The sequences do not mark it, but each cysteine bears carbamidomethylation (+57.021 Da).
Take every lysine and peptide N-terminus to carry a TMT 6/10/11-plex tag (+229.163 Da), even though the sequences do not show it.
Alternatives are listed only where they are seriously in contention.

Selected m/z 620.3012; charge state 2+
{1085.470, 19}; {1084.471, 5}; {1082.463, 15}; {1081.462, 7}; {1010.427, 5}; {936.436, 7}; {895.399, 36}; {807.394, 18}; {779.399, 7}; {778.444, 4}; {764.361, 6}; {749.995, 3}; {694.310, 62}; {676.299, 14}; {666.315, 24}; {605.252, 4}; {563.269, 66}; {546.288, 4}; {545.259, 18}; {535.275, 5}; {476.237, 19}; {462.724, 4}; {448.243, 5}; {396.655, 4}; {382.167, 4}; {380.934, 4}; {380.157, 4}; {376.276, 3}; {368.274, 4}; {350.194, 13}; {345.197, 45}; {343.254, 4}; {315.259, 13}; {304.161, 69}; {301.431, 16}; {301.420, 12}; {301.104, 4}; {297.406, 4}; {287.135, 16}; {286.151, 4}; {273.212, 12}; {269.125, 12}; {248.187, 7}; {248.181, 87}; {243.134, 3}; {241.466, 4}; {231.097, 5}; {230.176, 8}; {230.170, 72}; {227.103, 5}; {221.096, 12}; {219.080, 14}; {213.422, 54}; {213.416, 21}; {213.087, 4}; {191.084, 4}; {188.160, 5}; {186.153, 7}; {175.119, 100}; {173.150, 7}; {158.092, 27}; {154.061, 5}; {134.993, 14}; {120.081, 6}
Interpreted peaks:
- y(1), 175.12
- intact tag, 230.17
- y(2), 304.16
- b(3), 563.27
- b(4), 694.31
- b(1), 345.20
- y(7), 895.40
- y(1)-NH3, 158.09
- a(4), 666.32
- b(2), 476.24
- b(5), 807.39
- b(3)-H2O, 545.26
- y(2)-NH3, 287.14
- int MS, 219.08
- b(4)-H2O, 676.30
- b(6), 936.44
- a(5), 779.40
- y(6), 764.36
- a(2), 448.24
- a(3), 535.28
- y(4), 546.29
- y(2)-H2O, 286.15
- int MS-CO, 191.08
- int LE, 243.13
Leading candidate: DMSMLEER, 0.99
Mods: only the fixed ones
Chemical formula: C47[13C]4H87N12[15N]O18S2
Calculated mass: 1238.5838 Da
Mass error: +3.3 ppm
Taxon: Mus musculus
Precursor neutral mass: 1238.588 Da
Order taken from the database: none

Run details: The sample was taken from Mus musculus. Sample conditions: run type: fraction series; material: hippocampus; time: 12 months of age; extract: RIPA-insoluble fraction (8 M urea, 2% SDS); tmt mix: wild type and N40K transgenic; fraction: 29. Protein cleavage by trypsin. MS instrument: Q Exactive HF | fragmentation: HCD.